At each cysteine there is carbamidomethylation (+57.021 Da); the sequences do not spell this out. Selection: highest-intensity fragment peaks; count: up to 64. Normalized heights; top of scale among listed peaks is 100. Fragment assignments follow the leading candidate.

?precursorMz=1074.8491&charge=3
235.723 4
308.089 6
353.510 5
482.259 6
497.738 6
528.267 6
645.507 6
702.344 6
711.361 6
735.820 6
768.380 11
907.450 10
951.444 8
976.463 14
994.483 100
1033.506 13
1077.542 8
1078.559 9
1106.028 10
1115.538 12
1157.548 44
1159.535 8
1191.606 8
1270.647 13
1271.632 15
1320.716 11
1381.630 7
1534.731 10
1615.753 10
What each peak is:
- y4, 482.259
- y6, 711.361
- y7, 768.380
- y9, 994.483
- y9^2, 497.738
- y10, 1157.548
- y11, 1270.647
- b10, 1077.542
- b18^2, 976.463
- b14-H2O^2, 702.344
- b20-NH3^2, 1106.028
Sequence: GPPPRENSEILSGSWSEQLYPEGTQATYK picked at isotope +1 50% or GPPPREN[Deamidated]SEILSGSWSEQLYPEGTQATYK 20% or GPPPRENSEILSGSWSEQ[Deamidated]LYPEGTQATYK 10%
Taxon: Mus musculus

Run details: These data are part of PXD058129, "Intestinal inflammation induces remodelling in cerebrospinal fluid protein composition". This sample is of Mus musculus origin. Experimental condition: material: cerebrospinal fluid; extract: ENRICH-iST bead enrichment. The proteins underwent trypsin digestion. Measurements were performed with Q Exactive as the instrument.